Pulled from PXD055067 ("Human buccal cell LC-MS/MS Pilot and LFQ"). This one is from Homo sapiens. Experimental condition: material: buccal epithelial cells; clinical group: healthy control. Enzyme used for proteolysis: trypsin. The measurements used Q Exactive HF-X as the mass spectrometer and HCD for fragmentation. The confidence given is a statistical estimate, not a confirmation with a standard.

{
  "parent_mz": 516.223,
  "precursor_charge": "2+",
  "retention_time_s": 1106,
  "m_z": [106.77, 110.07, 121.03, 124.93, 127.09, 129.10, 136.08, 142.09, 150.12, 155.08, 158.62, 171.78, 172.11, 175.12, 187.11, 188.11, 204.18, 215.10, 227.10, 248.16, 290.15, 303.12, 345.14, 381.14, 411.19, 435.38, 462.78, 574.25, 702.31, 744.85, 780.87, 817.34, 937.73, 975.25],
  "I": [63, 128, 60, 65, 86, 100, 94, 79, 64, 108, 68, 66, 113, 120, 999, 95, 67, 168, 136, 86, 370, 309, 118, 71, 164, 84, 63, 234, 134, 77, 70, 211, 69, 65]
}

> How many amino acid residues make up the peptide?
The peptide is 9 residues long.

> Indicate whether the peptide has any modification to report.
Yes, the peptide carries dioxidation on M7.

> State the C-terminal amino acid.
Lysine, written K.

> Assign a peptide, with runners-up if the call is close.
1. DVDGAYM[+31.9898]TK - good, 90%

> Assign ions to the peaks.
y2 = 248.16 | y3 = 411.19 | y4 = 574.25 | y6 = 702.31 | y7 = 817.34 | b2 = 215.10 | y1-H2O = 129.10 | a2 = 187.11 | imm(Y) = 136.08